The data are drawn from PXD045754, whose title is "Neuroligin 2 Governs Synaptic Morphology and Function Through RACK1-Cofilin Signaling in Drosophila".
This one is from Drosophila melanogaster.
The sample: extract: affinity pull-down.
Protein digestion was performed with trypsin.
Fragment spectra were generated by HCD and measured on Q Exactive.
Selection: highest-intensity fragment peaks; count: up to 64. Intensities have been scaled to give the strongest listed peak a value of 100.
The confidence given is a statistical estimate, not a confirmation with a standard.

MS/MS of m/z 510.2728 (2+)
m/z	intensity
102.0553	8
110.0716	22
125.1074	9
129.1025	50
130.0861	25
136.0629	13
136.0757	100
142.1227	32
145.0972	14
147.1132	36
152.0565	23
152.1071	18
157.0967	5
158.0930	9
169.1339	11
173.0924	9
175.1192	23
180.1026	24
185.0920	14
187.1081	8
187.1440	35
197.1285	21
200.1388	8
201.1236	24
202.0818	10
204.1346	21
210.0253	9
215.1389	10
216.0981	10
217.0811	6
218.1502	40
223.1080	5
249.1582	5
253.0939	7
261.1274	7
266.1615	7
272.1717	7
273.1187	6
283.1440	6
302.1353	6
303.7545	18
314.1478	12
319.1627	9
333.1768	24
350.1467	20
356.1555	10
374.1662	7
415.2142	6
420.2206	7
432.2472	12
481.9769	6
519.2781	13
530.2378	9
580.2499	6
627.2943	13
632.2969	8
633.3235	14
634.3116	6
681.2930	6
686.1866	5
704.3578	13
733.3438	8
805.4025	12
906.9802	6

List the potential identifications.
LTTANSVDAK
Probability correct: 99%

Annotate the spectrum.
129.1025: y1-18 | 130.0861: y1-17 | 147.1132: y1 | 187.1440: a2 | 197.1285: b2-18 | 200.1388: y2-18 | 201.1236: y2-17 | 215.1389: b2 | 218.1502: y2 | 273.1187: ANS internal | 302.1353: SVD internal | 333.1768: y3 | 374.1662: TANS internal | 415.2142: y4-17 | 432.2472: y4 | 519.2781: y5 | 633.3235: y6 | 704.3578: y7 | 805.4025: y8

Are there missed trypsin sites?
None were missed.

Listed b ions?
b2.